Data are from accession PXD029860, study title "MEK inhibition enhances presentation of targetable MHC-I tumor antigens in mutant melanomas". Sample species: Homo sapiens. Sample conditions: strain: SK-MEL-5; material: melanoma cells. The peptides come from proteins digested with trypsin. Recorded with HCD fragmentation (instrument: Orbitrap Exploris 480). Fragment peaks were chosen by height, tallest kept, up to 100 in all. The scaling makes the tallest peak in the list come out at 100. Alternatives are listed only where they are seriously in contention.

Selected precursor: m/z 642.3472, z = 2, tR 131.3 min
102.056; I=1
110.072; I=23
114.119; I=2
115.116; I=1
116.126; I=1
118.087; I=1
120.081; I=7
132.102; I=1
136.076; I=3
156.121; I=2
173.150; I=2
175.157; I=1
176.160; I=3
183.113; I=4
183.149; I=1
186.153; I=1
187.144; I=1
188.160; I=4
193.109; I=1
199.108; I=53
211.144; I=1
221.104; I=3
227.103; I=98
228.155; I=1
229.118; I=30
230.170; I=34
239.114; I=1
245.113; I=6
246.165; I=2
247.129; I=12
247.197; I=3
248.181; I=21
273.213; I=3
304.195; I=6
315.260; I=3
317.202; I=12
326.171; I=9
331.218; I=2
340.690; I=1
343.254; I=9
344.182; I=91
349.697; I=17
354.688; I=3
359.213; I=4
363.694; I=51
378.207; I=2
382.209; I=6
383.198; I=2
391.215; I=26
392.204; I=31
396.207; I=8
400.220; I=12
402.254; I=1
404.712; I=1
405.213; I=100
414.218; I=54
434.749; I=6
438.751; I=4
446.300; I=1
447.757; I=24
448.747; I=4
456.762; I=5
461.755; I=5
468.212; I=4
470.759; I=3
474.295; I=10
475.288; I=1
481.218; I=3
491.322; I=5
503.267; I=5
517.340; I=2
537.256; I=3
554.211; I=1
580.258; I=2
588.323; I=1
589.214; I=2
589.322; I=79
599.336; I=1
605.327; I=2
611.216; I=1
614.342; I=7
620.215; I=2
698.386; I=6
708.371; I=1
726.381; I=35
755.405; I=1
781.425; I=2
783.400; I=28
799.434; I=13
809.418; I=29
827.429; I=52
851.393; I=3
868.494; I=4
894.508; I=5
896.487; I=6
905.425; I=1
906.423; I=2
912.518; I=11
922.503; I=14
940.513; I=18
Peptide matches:
1. (tmt)-LMDHTIPEV [confident, 99%]
Mods: a TMT 6/10/11-plex tag on the N-terminus
Elemental formula: C54[13C]4H95N12[15N]O17S
Monoisotopic mass: 1282.6794 Da
Mass error: +0.3 ppm
Matched intensity: 71%
Termini: one end was not made by the enzyme
Order not shown by the fragments: none
Fragment matches: 102.06 is imm E; 110.07 is imm H; 118.09 is y1; 183.15 is int(IP-CO); 199.11 is int(PE-CO); 211.14 is int(IP); 221.10 is int(HT-H2O); 227.10 is int(PE); 229.12 is y2-H2O; 230.17 is cleaved tag; 239.11 is int(HT); 247.13 is y2; 315.26 is a1; 326.17 is y3-H2O; 343.25 is b1; 344.18 is y3; 354.69 is b4-H2O(2+); 363.69 is b4(2+); 405.21 is b5-H2O(2+); 414.22 is b5(2+); 446.30 is a2; 461.76 is b6-H2O(2+); 470.76 is b6(2+); 474.30 is b2; 589.32 is b3; 698.39 is a4; 708.37 is b4-H2O; 726.38 is b4; 799.43 is a5; 809.42 is b5-H2O; 827.43 is b5; 912.52 is a6; 922.50 is b6-H2O; 940.51 is b6